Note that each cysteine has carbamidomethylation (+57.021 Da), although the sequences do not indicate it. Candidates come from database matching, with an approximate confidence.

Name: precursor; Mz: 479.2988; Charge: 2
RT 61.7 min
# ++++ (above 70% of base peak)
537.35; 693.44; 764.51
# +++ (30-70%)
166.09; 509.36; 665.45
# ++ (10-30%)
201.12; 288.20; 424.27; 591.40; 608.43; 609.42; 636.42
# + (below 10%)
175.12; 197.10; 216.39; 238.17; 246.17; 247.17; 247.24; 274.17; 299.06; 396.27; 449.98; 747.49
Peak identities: y1 (166.09) | b4 (424.27) | b5 (537.35) | b6 (636.42) | b7 (693.44) | b2-17 (197.10) | a4 (396.27) | a5 (509.36) | a6 (608.43) | a7 (665.45)
Shortlist:
* RGPLLVGVF (0.99)
Modified residues: none | Calculated mass: 956.5807 Da | Mass error: +2.4 ppm | Matched intensity: 64% | Bonds covered: 5 of 8 | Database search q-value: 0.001 | From protein: Multifunctional tryptophan biosynthesis protein (MMYC01_204301, A0A175W6V1) | Protein positions: 604-612

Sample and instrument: Species of origin: Madurella mycetomatis. Experimental condition: strain: MM55; material: mycelia; treatment: iron limitation; time: 7 days; medium: iron-deplete yeast nitrogen base with glucose and glutamine, pH 6.5; extract: SDS lysate, FASP tryptic digest. The protein sample was treated with trypsin for digestion. MS2 spectra: HCD, acquired on Q Exactive.